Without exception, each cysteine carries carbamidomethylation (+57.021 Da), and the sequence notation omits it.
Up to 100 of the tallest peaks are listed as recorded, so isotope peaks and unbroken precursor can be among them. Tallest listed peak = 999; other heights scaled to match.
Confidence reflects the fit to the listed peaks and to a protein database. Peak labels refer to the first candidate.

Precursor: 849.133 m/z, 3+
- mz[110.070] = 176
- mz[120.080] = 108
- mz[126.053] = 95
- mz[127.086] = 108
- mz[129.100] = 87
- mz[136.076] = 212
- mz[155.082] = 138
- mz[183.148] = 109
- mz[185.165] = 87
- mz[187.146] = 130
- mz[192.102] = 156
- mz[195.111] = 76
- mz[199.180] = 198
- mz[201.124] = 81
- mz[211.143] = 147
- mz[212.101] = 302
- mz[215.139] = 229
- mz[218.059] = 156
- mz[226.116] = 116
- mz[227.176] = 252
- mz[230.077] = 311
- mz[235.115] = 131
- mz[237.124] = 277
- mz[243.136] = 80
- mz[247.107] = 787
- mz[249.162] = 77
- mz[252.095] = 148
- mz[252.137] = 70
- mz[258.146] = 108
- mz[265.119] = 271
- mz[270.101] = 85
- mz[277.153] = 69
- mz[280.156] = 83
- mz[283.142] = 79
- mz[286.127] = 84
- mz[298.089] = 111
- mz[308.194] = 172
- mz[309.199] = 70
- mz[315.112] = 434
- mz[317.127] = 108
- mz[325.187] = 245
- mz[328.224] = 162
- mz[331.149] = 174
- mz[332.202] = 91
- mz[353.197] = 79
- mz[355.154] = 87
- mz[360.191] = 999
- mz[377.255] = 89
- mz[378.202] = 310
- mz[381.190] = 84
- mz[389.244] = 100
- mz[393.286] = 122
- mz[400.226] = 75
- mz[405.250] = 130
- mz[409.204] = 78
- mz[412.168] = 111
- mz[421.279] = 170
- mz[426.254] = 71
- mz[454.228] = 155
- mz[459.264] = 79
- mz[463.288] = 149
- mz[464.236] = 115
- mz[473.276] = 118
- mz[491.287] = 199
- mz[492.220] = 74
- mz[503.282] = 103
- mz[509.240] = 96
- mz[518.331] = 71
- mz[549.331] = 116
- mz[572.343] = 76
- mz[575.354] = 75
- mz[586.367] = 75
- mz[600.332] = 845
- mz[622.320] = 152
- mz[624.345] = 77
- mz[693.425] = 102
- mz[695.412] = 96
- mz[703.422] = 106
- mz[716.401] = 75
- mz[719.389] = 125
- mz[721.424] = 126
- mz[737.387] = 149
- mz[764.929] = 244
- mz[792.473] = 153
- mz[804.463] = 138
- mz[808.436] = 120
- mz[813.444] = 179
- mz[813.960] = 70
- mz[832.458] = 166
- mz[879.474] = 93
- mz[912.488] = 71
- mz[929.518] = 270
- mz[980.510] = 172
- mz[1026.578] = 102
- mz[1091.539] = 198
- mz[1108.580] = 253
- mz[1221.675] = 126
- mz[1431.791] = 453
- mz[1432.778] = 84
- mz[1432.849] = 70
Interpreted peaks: 389.244 y3+ +LEK, 503.282 y4+ +N, 600.332 y5+ +P, 737.387 y6+ +H, 808.436 y7+ +A, 879.474 y8+ +A, 980.510 y9+ +T, 1108.580 y10+ +Q, 1221.675 y11+ +I, 1431.791 y13+ +PL, 716.401 y13++, 764.929 y14++ +P, 813.444 y15++ +P, 265.119 b2+ +YT, 378.202 b3+ +L, 491.287 b4+ +I, 258.146 y2-H2O+, 243.136 y4-H2O++, 719.389 y6-H2O+, 1091.539 y10-NH3+, 804.463 y15-H2O++, 247.107 b2-H2O+, 360.191 b3-H2O+, 473.276 b4-H2O+, 586.367 b5-H2O+, 237.124 a2+, 463.288 a4+, 127.086 GP-CO internal, 155.082 GP internal, 183.148 PL-CO internal, 187.146 TL-CO internal, 195.111 PP internal, 199.180 LI-CO internal, 211.143 PL internal, 212.101 PN internal, 215.139 TL internal, 218.059 CG internal, 227.176 LI internal, 252.137 GPP internal, 315.112 CGP internal, 317.127 VCG internal, 325.187 PNL internal, 328.224 TLI internal, 381.190 TAAH internal, 405.250 PPPL internal, 412.168 CGPP internal, 421.279 PPLI internal, 454.228 PNLE internal, 518.331 PPPLI internal, 110.070 immonium H, 136.076 immonium Y
Sequences that fit: {"YTLILVCGPPPLIQTAAHPNLEK": "99%"}
PTMs: only the fixed ones
Share of listed intensity explained: 67%
Cleavages seen: 15 of 22
Protein match: NADH-cytochrome b5 reductase (CYB5R2, G1TV68)
Observed mass: 2544.377 Da

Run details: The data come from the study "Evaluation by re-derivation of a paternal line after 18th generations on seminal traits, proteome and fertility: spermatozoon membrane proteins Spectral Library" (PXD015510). The specimen is from Oryctolagus cuniculus cuniculus. Pooled sperm membrane protein extracts resolved by 1D SDS-PAGE, 5 gel slices in-gel trypsin digested; nanoLC C18 30-min gradient on TripleTOF 5600, data-dependent acquisition for SWATH spectral library. Experimental condition: strain: paternal line R; material: spermatozoa. Proteins were digested with trypsin. The instrument in this experiment was TripleTOF 5600.